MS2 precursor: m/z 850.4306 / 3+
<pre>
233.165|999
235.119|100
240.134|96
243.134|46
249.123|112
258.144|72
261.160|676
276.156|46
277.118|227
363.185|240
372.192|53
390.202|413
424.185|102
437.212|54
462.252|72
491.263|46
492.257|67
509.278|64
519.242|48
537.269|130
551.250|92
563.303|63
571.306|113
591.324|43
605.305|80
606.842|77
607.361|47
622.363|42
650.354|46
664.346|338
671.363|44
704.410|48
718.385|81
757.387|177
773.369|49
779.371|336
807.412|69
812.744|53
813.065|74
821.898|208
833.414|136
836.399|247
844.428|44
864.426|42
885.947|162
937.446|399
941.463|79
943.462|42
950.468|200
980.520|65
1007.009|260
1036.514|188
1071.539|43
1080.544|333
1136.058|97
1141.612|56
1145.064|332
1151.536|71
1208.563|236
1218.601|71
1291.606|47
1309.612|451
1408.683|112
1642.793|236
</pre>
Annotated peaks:
233.17	a2
235.12	internal-PH
243.13	internal-LE
249.12	internal-FE-28
258.14	y2-18
261.16	b2
276.16	y2
277.12	internal-FE
363.19	y3
372.19	b3-18
390.20	b3
424.19	internal-FEF
462.25	y4
492.26	internal-EKPH
509.28	a4
519.24	internal-EFLE
537.27	b4
563.30	y5
571.31	b9(2+)
622.36	a5
650.35	b5
664.35	y6
671.36	b11(2+)
757.39	b13(2+)
773.37	y15(2+)
779.37	y7
821.90	y16(2+)
836.40	y8
844.43	prec-18(3+)
885.95	b16(2+)
937.45	y9
941.46	y18-18(2+)
943.46	b17(2+)
950.47	y18(2+)
1007.01	y19(2+)
1036.51	y10
1071.54	y20-18(2+)
1080.54	y20(2+)
1136.06	y21-18(2+)
1141.61	b9
1145.06	y21(2+)
1151.54	y11
1208.56	y12
1218.60	y22(2+)
1291.61	y13-18
1309.61	y13
1408.68	y14
1642.79	y16
Call: LFEFLEKPHVTGDVTGDTTVSEK
ID confidence: confident
Other contenders: -
PTMs: none
Molecular formula: C114H177N27O39
Calculated mass: 2548.2697 Da
Explained intensity: 89%
Bonds covered: 20 of 22
Residues the ladder does not order: E6-K7, E22-K23

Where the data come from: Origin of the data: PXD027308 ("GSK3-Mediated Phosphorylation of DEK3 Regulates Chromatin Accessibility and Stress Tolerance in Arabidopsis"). The biological material was derived from Arabidopsis thaliana. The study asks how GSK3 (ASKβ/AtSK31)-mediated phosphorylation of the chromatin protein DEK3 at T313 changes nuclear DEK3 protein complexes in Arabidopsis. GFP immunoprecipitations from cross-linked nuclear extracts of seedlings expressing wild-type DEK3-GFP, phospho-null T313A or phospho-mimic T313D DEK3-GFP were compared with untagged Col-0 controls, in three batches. Conditions of this sample: material: seedling nuclei; time: 10 days old; genotype: DEK3-GFP wild type; treatment: GFP immunoprecipitation; extract: anti-GFP pull-down of cross-linked nuclear extract. Digestion protease: trypsin. Instrument and fragmentation method: Q Exactive, HCD.